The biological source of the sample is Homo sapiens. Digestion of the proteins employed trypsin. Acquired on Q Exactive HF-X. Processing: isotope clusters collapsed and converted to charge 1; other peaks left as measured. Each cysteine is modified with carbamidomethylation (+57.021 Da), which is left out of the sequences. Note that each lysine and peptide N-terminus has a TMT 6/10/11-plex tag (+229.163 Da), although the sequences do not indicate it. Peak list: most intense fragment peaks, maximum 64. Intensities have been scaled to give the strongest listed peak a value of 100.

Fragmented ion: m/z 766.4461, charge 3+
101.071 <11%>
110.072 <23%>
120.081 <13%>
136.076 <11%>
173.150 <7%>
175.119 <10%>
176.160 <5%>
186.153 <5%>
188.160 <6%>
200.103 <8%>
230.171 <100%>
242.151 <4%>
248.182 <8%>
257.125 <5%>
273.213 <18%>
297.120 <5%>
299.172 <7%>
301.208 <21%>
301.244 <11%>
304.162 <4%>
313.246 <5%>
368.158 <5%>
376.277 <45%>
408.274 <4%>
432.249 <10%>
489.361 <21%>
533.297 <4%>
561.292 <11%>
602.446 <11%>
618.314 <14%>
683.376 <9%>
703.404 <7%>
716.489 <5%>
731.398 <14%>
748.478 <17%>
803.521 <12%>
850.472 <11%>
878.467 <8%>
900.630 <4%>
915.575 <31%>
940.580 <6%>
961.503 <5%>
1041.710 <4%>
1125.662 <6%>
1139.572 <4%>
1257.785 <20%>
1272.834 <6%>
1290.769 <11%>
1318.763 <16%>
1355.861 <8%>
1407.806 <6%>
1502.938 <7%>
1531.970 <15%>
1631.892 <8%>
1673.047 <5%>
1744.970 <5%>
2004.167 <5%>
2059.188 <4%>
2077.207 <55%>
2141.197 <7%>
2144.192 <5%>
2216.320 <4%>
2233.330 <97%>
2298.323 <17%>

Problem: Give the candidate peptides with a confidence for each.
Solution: AMEGIFM[Oxidation]KPSELLK 0.99

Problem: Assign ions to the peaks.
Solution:
120.081	immonium F
230.171	cleaved tag
273.213	a1
301.208	b1
376.277	y1
432.249	b2
489.361	y2
533.297	a3
561.292	b3
602.446	y3
618.314	b4
683.376	b8-NH3 2+
703.404	a5
731.398	b5
850.472	a6
878.467	b6
915.575	y6
961.503	b7-CH4SO
1272.834	y7
1318.763	b8-CH4SO
1502.938	y9-CH4SO
1631.892	b11-CH4SO
1673.047	y11-CH4SO
1744.970	b12-CH4SO

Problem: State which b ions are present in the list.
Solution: b1, b2, b3, b4, b5 and b6.

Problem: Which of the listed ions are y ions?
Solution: y1, y2, y3, y6 and y7.

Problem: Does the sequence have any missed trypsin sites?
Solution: No.